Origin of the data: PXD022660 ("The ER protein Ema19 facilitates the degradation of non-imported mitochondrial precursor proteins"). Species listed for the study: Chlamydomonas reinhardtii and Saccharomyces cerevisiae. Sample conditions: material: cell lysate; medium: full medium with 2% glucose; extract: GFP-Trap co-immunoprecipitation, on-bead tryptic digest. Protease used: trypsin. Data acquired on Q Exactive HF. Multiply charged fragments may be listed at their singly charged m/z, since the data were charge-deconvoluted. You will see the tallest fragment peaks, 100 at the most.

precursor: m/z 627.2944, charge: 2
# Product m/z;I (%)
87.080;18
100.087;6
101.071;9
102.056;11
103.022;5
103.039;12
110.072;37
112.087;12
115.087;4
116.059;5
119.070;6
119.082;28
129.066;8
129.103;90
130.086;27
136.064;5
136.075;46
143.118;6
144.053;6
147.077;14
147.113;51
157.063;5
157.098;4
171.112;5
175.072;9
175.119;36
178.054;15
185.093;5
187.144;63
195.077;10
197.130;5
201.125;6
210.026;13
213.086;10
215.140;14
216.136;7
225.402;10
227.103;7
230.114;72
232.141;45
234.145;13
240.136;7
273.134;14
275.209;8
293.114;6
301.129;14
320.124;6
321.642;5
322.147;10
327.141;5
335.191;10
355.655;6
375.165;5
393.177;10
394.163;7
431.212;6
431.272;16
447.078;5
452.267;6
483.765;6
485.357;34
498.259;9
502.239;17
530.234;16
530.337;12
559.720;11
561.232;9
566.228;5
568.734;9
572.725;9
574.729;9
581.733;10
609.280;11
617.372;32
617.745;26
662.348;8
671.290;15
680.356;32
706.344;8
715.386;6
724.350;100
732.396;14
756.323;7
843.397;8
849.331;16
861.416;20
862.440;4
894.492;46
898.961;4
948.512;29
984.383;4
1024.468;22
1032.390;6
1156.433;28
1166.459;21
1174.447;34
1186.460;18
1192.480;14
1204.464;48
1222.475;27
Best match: TQYHPEYTSK 0.99
Modified residues: none | Chemical formula: C56H80N14O19 | Calculated mass: 1252.5724 Da | Bond coverage: 7 of 9 | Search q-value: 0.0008 | Residues the ladder does not order: T1-Q2, P5-E6
Peak annotations:
imm. Q: 101.07
imm. E: 102.06
imm. H: 110.07
y(1)-H2O+: 129.10
y(1)-NH3+: 130.09
imm. Y: 136.08
y(1)+: 147.11
b(2)-NH3+: 213.09
y(2)-H2O+: 216.14
b(2)+: 230.11
y(2)+: 234.15
y(3)+: 335.19
b(3)-H2O+: 375.17
b(3)+: 393.18
internal-EYT: 394.16
y(7)++: 431.21
y(4)+: 498.26
a(4)+: 502.24
b(4)+: 530.23
b(5)-H2O+: 609.28
y(6)-H2O+: 706.34
y(6)+: 724.35
b(6)+: 756.32
y(7)-H2O+: 843.40
y(7)+: 861.42
y(8)+: 1024.47